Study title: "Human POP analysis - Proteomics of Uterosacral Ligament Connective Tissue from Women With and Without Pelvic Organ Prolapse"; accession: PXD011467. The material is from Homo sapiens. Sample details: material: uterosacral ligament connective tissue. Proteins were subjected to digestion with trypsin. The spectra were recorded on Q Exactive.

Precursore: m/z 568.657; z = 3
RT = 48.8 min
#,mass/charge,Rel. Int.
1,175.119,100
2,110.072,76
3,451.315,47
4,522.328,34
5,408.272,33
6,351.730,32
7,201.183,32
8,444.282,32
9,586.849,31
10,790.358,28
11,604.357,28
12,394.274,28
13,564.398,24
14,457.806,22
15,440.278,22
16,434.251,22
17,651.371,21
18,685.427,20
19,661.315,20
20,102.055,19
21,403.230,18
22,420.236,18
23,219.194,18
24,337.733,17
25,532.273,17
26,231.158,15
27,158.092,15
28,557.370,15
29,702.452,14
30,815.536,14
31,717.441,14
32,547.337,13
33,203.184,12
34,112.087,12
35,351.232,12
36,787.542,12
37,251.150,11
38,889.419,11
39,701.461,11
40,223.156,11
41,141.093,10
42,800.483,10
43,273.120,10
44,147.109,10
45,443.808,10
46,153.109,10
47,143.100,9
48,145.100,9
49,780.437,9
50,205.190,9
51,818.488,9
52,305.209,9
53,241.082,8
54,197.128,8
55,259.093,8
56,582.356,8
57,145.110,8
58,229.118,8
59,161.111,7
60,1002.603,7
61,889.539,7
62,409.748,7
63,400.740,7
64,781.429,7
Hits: {"[iTRAQ8plex]-RIQLVEEELDR": "99%"}
Modified residues: an iTRAQ 8-plex tag on the N-terminus
Elemental formula: C66[13C]7H126N21[15N]O24
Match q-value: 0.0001
Precursor neutral mass: 1702.949 Da
Stretches of unproven order: I2-Q3, L9-D10
Fragment assignments: 175.119 -> y1, 403.230 -> y3, 532.273 -> y4, 661.315 -> y5, 790.358 -> y6, 889.419 -> y7, 231.158 -> b1^2, 702.452 -> b3, 351.730 -> b3^2, 815.536 -> b4, 408.272 -> b4^2, 457.806 -> b5^2, 522.328 -> b6^2, 586.849 -> b7^2, 651.371 -> b8^2, 158.092 -> y1-NH3, 273.120 -> y2-NH3, 557.370 -> b2-NH3, 685.427 -> b3-NH3, 787.542 -> a4, 229.118 -> internal VE, 241.082 -> internal EE-H2O, 259.093 -> internal EE, 102.055 -> E immonium, 112.087 -> R-NH3 immonium, 305.209 -> whole tag